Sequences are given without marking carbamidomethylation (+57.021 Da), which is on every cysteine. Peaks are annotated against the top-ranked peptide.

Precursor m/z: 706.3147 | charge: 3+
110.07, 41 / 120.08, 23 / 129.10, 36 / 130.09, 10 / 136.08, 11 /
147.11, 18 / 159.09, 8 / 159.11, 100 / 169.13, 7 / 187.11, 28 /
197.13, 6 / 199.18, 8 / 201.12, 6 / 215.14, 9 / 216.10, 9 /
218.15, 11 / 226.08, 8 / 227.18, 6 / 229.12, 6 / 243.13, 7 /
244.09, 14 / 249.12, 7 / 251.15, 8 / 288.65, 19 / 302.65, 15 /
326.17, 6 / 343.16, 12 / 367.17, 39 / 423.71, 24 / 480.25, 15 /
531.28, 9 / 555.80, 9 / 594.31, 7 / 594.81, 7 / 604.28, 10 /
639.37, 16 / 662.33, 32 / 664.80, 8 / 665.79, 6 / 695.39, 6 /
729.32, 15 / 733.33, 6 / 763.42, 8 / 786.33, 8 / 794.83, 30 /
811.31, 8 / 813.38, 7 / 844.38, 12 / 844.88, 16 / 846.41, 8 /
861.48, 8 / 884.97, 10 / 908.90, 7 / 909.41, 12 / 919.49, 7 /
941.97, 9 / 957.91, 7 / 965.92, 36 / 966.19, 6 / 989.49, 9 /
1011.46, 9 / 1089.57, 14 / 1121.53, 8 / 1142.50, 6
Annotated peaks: -
Sequences that fit: not identified
Neutral mass: 2115.922 Da

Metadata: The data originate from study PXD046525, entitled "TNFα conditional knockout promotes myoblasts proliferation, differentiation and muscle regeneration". Taxonomy: Mus musculus. Sample details: material: primary myoblasts; genotype: floxed control (Tnf flox); time: 2 days differentiation; extract: cytoplasmic protein fraction. Proteins were digested with trypsin. Spectra were acquired by HCD fragmentation; the instrument was Orbitrap Exploris 480.